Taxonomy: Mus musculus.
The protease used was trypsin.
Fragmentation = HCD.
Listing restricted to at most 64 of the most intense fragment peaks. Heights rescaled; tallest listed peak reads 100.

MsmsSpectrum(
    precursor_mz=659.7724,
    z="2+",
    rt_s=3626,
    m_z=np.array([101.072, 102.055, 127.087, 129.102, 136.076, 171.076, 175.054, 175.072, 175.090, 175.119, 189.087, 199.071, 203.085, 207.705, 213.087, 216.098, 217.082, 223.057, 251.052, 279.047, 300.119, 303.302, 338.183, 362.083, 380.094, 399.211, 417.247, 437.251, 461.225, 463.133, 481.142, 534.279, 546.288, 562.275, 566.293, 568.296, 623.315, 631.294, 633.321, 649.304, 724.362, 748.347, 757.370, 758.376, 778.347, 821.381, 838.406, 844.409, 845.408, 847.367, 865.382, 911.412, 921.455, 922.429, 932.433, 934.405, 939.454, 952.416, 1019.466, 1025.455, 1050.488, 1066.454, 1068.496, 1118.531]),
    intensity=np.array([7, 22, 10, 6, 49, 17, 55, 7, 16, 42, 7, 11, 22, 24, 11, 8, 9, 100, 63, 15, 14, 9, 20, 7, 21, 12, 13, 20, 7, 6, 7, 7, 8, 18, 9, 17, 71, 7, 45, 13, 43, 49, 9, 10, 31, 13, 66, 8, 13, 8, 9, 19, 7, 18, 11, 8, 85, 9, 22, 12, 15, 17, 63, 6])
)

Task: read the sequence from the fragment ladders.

The precursor has m/z 659.7724 and charge 2+, which gives a neutral mass of 1317.530 Da.

y ladder, starting at 19.018 for water plus a proton, read from the C-terminus:
y1 175.119: +156.101 = R
y2 338.183: +163.064 = Y
y3 437.251: +99.068 = V
y4 566.293: +129.042 = E
y5 623.315: +57.022 = G
y6 724.362: +101.047 = T
y7 838.406: +114.044 = N
y8 939.454: +101.048 = T
y9 1068.496: +129.042 = E
From: last y ion; to: whole peptide (MH+); difference: 250.04 = maybe C(+45.99) + T; order not shown

From the N-terminus, the b series, with one proton (1.007) as its origin:
b2 251.052: +250.045 = maybe C(+45.99) + T; order not shown
b3 380.094: +129.042 = E
b4 481.142: +101.048 = T

Result: <gap 250.045>ETNTGEVYR, incomplete where a mass is shown.

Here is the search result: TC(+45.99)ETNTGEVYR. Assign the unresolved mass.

Gap 250.045 -> TC(+45.99) (250.045)
Total: 1317.533 Da calculated, 1317.530 Da from the precursor.

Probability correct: 99%
Marked peaks:
- imm. E, 102.055
- imm. Y, 136.076
- y1, 175.119
- internal-TN, 216.098
- a2, 223.057
- b2, 251.052
- internal-C(+45.99)E, 279.047
- y2, 338.183
- b3-H2O, 362.083
- b3, 380.094
- y3, 437.251
- y8-H2O++, 461.225
- b4-H2O, 463.133
- b4, 481.142
- y4, 566.293
- y5, 623.315
- y6, 724.362
- y7-NH3, 821.381
- y7, 838.406
- y8-NH3, 922.429
- y8, 939.454
- y9-H2O, 1050.488
- y9, 1068.496